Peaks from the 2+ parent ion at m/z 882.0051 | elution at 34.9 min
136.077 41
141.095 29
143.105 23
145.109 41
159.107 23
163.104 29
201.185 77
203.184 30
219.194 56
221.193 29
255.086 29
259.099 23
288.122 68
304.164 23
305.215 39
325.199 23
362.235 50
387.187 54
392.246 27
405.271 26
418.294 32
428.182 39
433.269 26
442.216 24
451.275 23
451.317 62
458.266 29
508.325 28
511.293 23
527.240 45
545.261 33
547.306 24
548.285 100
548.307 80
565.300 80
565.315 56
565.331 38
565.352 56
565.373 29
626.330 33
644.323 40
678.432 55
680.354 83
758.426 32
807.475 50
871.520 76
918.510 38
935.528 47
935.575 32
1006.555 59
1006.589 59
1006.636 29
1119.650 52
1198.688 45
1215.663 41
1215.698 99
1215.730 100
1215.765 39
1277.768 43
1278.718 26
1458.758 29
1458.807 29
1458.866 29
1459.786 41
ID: SAEVVSAIAQELGGK[+304.2054]
Assignment confidence: secure
Monoisotopic mass: 1761.9779 Da
Precursor error: +10.0 ppm
Intensity explained: 20%
Bonds covered: 8 of 14
Residues the ladder does not order: S1-E3, V5-A7, A9-Q10
Peak assignments: b3 (288.122); b4 (387.187); y1 (451.317); y3 (565.352); b7 (644.323); y4 (678.432); y5 (807.475); y6-17 (918.510); y7 (1006.589); y8 (1119.650); y12-17 (1458.866)

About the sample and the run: The material is from Arachis hypogaea. Sample conditions: run type: fraction series; material: shell; extract: high-pH reversed-phase peptide fraction; itraq channels: mixed treatment conditions. Protein cleavage by trypsin. Source instrument: TripleTOF 5600.